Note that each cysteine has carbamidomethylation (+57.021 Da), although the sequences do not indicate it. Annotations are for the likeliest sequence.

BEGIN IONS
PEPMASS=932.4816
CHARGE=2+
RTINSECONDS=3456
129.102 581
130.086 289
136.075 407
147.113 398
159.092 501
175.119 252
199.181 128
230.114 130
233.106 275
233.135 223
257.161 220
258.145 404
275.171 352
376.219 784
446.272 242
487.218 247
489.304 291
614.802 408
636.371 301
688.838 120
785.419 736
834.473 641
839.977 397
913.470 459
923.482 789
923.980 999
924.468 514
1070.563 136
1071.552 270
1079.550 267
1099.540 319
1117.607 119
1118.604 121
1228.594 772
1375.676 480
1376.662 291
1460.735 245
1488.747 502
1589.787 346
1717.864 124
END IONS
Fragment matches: y1 +K = 147.113 | y2 +Q = 275.171 | y3 +T = 376.219 | y4 +L = 489.304 | y5 +F = 636.371 | y8 +QWE = 1079.550 | b7 = 785.419 | b8 +Q = 913.470 | b9 +W = 1099.540 | b10 +E = 1228.594 | b10^2 = 614.802 | b11 +F = 1375.676 | b12 +L = 1488.747 | b13 +T = 1589.787 | b14 +Q = 1717.864 | y1-18 = 129.102 | y1-17 = 130.086 | y2-18 = 257.161 | y2-17 = 258.145 | a9 = 1071.552 | precursor-18^2 = 923.482 | precursor-17^2 = 923.980 | int TQ = 230.114 | Imm-W = 159.092
Shortlist: {"RLESIADQWEFLTQK": "99%"}
Modifications: none
Chemical formula: C84H130N22O26
Calculated mass: 1862.9527 Da
Explained intensity: 71%
Bonds covered: 8 of 14
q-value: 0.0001
Protein: Spectrin alpha chain (PSYICH_LOCUS6512, A0A9P0G8J2)
Residues: 1580-1594
Taxon: Psylliodes chrysocephalus
Precursor neutral mass: 1862.949 Da

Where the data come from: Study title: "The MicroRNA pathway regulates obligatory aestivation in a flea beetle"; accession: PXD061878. Sample species: Psylliodes chrysocephalus. Sample details: material: whole body, adult females (pool of 4). The protein sample was treated with trypsin for digestion. Note that the data were acquired on Q Exactive with HCD fragmentation.